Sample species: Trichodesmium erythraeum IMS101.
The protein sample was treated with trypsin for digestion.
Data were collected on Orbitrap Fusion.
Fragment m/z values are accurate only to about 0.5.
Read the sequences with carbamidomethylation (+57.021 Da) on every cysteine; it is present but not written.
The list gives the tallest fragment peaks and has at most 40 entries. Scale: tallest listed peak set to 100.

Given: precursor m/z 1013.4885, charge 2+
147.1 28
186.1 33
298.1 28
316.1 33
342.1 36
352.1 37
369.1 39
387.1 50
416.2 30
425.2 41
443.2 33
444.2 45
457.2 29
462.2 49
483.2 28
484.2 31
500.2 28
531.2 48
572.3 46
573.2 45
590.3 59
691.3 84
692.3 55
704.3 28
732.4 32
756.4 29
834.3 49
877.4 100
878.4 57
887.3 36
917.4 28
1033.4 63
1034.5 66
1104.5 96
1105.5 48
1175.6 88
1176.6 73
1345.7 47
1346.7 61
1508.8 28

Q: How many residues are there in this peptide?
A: Residues: 19.

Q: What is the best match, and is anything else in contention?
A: ANNSMYGLAAGVWTQDVTK, very high

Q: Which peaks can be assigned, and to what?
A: 147.1 y1 | 186.1 b2 | 369.1 b4-H2O | 387.1 b4 | 444.2 y4-H2O | 462.2 y4 | 500.2 b5-H2O | 590.3 y5 | 691.3 y6 | 834.3 b8-NH3 | 877.4 y7 | 878.4 y7 13C | 1033.4 y9 | 1104.5 y10 | 1105.5 y10 13C | 1175.6 y11 | 1176.6 y11 13C | 1345.7 y13 | 1508.8 y14

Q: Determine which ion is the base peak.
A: Assignment for m/z 877.4: y7, i.e. the last 7 residues (WTQDVTK), charge 1+.